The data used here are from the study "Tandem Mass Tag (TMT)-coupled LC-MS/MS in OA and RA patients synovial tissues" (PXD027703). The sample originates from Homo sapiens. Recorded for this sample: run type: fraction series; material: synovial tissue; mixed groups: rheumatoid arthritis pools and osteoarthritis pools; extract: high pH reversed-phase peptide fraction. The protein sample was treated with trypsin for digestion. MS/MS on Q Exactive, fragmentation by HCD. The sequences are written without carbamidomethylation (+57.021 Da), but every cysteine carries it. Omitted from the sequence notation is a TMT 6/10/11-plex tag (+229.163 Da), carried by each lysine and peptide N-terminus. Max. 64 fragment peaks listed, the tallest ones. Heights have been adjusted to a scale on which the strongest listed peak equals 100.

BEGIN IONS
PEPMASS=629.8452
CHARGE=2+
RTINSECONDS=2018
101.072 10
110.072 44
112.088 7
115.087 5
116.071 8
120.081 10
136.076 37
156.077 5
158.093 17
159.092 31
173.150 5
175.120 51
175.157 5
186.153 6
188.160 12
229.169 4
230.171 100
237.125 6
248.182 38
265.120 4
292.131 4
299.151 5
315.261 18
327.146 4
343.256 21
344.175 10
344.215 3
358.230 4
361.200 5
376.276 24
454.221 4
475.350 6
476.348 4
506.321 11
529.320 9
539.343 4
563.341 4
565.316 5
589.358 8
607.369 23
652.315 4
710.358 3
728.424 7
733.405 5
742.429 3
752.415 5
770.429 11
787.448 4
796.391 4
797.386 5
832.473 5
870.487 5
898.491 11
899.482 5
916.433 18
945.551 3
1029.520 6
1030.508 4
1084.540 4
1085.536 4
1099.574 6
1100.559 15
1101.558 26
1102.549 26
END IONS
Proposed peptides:
1. IYTYQWR - confident, 99%
PTMs: only the fixed ones
Formula: C58[13C]4H88N13[15N]O14
Theoretical neutral mass: 1257.6709 Da
Error: +3.9 ppm
Cleavages seen: 6 of 6
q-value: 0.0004
Organism: Homo sapiens
Precursor neutral mass: 1257.676 Da
Residues whose order the peaks leave open: none
Fragment matches: immonium Q (101.072), immonium R-NH3 (112.088), immonium Y (136.076), y1-NH3 (158.093), immonium W (159.092), y1 (175.120), cleaved tag (230.171), a1 (315.261), b1 (343.256), y2-NH3 (344.175), y2 (361.200), b2 (506.321), b3-H2O (589.358), b3 (607.369), b4-H2O (752.415), b4 (770.429), b5 (898.491), y6 (916.433)